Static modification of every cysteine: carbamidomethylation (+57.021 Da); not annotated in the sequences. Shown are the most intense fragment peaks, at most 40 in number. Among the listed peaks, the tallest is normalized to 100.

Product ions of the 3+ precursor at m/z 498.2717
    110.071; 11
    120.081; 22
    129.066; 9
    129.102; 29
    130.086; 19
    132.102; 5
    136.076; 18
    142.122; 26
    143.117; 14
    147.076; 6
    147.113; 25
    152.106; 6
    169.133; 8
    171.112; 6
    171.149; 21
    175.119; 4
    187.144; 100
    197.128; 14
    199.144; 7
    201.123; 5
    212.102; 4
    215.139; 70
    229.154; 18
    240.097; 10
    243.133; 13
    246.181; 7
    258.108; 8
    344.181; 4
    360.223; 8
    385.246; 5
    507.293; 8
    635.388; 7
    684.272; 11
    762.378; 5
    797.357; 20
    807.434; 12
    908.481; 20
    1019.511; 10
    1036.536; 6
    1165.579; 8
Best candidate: ITLEQTGDKFNVK, 99%
Modifications: none
Chemical formula: C66H109N17O22
Calculated mass: 1491.7933 Da
Mass error: -0.0 ppm
Source protein: Fatty acid-binding protein, intestinal (fabp2, Q8AX65)
Location: 39-51
Protein's organism: Danio rerio
Stretches of unproven order: I1-T2, G7-D8
Ion assignments:
120.081	immonium F
129.102	y1-18
130.086	y1-17
147.113	y1
187.144	a2
197.128	b2-18
215.139	b2
229.154	y2-17
240.097	int. EQ-18
243.133	int. LE
246.181	y2
258.108	int. EQ
344.181	int. TLE
360.223	y3
507.293	y4
635.388	y5
807.434	y7
908.481	y8
1019.511	y9-17
1036.536	y9
1165.579	y10

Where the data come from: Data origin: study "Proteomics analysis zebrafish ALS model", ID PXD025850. Sample origin: Danio rerio. Sample details: material: whole larvae; time: 6 days post fertilization. Proteolytic enzyme: trypsin. Instrument for these spectra: Q Exactive.